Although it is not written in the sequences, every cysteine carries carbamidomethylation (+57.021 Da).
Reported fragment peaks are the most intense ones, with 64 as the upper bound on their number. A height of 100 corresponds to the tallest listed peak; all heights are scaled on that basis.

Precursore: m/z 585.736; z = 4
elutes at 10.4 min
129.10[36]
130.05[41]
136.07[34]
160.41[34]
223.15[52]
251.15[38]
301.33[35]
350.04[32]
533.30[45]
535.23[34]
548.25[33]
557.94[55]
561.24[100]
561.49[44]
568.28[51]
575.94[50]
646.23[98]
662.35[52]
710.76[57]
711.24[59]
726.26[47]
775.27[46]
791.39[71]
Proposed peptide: HLQERDS[Phospho]DDDEEEEETRK (prob. 0.80)
Observed mass: 2338.915 Da
Fragment assignments: precursor-H3PO4(4+) at 561.24, b10(2+) at 646.23, y6 at 791.39, b11(2+) at 710.76, a2 at 223.15, y5 at 662.35, b12(2+) at 775.27, y4 at 533.30, precursor-H3PO4(4+) isotope at 561.49, b2 at 251.15, y1-H2O at 129.10

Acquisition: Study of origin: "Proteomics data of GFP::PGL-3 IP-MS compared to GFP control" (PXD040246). Species of origin: Caenorhabditis elegans. The sample: material: embryos; treatment: heat stress (26 °C); extract: GFP-Trap immunoprecipitation. The proteins had been digested by trypsin. Recorded with HCD fragmentation (instrument: Orbitrap Exploris 480).